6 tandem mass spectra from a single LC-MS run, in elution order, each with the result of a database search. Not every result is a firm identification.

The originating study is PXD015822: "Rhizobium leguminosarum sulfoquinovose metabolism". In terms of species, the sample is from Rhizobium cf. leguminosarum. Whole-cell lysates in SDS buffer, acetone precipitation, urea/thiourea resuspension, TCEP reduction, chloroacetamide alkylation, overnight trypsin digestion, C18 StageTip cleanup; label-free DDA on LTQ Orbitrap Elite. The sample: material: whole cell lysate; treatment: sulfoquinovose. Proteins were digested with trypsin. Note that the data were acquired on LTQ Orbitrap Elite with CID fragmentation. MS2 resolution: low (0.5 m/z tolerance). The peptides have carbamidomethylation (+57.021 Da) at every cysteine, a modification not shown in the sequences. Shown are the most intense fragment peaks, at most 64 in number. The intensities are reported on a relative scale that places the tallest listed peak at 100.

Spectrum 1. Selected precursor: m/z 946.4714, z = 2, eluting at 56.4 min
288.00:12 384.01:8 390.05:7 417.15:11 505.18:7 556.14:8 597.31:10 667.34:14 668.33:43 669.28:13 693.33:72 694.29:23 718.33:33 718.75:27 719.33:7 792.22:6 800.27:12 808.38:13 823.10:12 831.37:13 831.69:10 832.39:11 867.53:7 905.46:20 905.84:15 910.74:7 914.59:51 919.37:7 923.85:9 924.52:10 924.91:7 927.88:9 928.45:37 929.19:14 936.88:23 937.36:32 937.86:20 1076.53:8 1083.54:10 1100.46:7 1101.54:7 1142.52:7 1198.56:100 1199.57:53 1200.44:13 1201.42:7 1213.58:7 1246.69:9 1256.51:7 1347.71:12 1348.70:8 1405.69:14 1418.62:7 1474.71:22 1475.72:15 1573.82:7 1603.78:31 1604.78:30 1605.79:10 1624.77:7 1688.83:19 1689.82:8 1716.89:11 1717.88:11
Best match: SAAPEATGLREDFEELR with an M+1 precursor (90%)
Annotated peaks:
y3	417.15
b8-H2O	667.34
y5	693.33
y5 isotope	694.29
y12²⁺	718.33
y6	808.38
y14²⁺	831.37
y7-H2O	919.37
p-H2O²⁺	936.88
y8-NH3	1076.53
b11	1083.54
b12	1198.56
b12 isotope	1199.57
y10-NH3	1246.69
y11-NH3	1347.71
y11-NH3 isotope	1348.70
y12-NH3	1418.62
b14	1474.71
b14 isotope	1475.72
b15	1603.78
b15 isotope	1604.78
a16	1688.83
b16	1716.89
b16 isotope	1717.88

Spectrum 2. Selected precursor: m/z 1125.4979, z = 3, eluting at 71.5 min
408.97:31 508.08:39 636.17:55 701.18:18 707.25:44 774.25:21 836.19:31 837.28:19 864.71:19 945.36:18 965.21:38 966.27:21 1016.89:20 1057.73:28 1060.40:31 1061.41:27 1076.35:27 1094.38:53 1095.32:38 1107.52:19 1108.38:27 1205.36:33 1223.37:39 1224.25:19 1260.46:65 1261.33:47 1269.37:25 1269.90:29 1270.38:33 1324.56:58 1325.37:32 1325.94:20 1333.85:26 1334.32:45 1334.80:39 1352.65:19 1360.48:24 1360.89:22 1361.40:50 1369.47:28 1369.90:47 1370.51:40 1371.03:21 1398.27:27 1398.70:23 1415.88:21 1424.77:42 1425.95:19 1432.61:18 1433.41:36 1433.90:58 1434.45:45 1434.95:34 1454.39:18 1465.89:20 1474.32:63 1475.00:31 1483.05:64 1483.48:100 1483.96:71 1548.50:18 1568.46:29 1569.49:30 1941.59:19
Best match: TQGRPEYLDTVTADEEDETEEEEAGAVFDK with an M+1 precursor (90%) or TQGRPEYLDTVTADEEEETDEEEAGAVFDK with an M+1 precursor (5%)
Another sequence also explains some of the peaks.
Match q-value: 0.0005
Annotated peaks for the first candidate:
y3	408.97
y4	508.08
y6	636.17
y7	707.25
b14²⁺	774.25
y8	836.19
y8 isotope	837.28
b8	945.36
y9	965.21
y9 isotope	966.27
b18-NH3²⁺ or b18-H2O²⁺	1016.89
y19²⁺	1057.73
b9	1060.40
b9 isotope	1061.41
y10-H2O or b19²⁺	1076.35
y10	1094.38
y10 isotope	1095.32
b21²⁺ or y11-H2O	1205.36
y11	1223.37
y11 isotope	1224.25
b11	1260.46
b11 isotope	1261.33
b22²⁺	1269.90
y12	1324.56
y12 isotope	1325.37
b23²⁺	1334.32
b24-H2O²⁺	1360.48
b12	1361.40
b24²⁺	1369.90
b25²⁺	1398.27
b13	1432.61
b26²⁺	1433.90
y26²⁺	1465.89
b27²⁺	1483.48
y14	1568.46
y14 isotope	1569.49
y17	1941.59

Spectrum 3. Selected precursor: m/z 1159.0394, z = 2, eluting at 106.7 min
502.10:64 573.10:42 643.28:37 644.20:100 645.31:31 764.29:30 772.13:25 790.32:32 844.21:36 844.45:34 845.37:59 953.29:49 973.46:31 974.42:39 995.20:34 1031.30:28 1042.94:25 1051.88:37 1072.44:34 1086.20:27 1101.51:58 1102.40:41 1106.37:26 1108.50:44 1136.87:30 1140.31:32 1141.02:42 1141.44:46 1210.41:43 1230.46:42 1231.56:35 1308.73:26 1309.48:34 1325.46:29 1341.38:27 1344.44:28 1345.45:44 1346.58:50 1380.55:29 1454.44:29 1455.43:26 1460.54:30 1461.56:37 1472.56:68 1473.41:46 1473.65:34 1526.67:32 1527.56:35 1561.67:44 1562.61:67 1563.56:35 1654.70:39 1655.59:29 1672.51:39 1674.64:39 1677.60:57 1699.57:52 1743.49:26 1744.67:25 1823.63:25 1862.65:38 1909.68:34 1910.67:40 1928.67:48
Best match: LTYDFDTDDEQ(deam)ESIAALLTR (60%)
Annotated peaks:
y4	502.10
y5	573.10
y6	644.20
y6 isotope	645.31
y8	844.21
b8-H2O	953.29
y9	973.46
y18-H2O²⁺	1042.94
y18²⁺	1051.88
b9	1086.20
y10	1102.40
b11	1344.44
y12	1346.58
y13	1461.56
y14	1562.61
y14 isotope	1563.56
y15	1677.60
b17	1928.67

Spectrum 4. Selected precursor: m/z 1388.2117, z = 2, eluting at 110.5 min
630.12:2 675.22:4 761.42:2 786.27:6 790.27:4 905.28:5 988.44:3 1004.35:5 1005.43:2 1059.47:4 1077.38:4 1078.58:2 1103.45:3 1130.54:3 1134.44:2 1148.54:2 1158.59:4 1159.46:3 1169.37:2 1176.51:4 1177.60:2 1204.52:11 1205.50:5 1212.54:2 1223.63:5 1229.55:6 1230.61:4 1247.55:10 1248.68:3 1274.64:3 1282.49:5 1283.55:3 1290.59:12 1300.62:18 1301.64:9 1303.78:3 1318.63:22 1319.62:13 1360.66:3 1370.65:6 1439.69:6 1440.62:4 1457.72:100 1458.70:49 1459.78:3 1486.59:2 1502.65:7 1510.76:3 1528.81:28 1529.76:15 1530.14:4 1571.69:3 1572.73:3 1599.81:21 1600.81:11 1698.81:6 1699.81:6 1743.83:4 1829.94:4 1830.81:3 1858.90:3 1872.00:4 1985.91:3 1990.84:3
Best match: TSAFAGLLGQMVAAPGVTVVDDGTIDNR (90%)
Precursor error: +6.5 ppm
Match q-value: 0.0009
Annotated peaks:
y6	675.22
b8	761.42
y7	790.27
y8	905.28
y9	1004.35
y9 isotope	1005.43
b11-H2O	1059.47
b11	1077.38
y10	1103.45
a12	1148.54
b12-H2O	1158.59
b12	1176.51
b12 isotope	1177.60
y11	1204.52
y11 isotope	1205.50
b13-H2O	1229.55
b13	1247.55
b13 isotope	1248.68
a14	1290.59
b14-H2O	1300.62
b14	1318.63
b14 isotope	1319.62
y13	1360.66
y14-H2O	1439.69
y14	1457.72
y14 isotope	1458.70
y15-H2O	1510.76
y15	1528.81
y15 isotope	1529.76
b17	1571.69
b17 isotope	1572.73
y16	1599.81
y16 isotope	1600.81
y17	1698.81
y17 isotope	1699.81
y18	1829.94
y18 isotope	1830.81
b21	1985.91

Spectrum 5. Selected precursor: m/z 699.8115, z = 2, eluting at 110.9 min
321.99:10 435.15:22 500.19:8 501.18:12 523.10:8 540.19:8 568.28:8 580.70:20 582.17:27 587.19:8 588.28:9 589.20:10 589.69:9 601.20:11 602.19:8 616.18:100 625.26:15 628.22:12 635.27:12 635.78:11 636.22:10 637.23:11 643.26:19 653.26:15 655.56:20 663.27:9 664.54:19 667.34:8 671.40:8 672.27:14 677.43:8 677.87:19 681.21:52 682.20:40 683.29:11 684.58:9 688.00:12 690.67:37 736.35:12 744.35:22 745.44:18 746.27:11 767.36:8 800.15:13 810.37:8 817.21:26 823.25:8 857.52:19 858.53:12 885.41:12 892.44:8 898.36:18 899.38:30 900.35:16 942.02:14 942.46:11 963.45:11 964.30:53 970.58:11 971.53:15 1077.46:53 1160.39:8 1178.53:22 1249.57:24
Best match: AGWGENMAFLTAM (99%)
Precursor error: -1.7 ppm
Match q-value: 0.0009
Annotated peaks:
y3	321.99
y4	435.15
b5	501.18
y5	582.17
a6	587.19
y6-H2O	635.27
y6	653.26
p-H2O²⁺	690.67
b8-NH3	800.15
b8	817.21
y8	898.36
b9	964.30
b10	1077.46
b11-H2O	1160.39
b11	1178.53
b12	1249.57

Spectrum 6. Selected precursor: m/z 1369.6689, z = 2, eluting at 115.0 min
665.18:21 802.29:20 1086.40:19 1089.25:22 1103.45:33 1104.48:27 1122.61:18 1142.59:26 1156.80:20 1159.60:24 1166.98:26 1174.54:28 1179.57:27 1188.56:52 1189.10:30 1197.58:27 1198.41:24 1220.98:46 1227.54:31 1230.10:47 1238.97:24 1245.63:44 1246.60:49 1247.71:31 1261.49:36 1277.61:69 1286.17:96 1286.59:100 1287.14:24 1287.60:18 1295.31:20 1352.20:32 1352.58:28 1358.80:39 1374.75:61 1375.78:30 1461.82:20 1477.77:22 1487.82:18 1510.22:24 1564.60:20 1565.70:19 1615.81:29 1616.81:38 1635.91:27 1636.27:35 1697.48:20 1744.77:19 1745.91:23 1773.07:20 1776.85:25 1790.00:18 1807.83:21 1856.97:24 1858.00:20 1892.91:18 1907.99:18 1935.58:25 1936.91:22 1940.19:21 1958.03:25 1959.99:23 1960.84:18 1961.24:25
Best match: VPSAVDNVGTYASLSGQELATQWTIM (85%)
Precursor error: -1.3 ppm
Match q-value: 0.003
Annotated peaks:
b7-H2O	665.18
b11-NH3	1086.40
b11	1103.45
b11 isotope	1104.48
b12	1174.54
b13	1261.49
y11	1277.61
b14	1374.75
b14 isotope	1375.78
b15	1461.82
y13	1477.77
y14	1564.60
y14 isotope	1565.70
y15	1635.91
b20	1959.99
b20 isotope	1960.84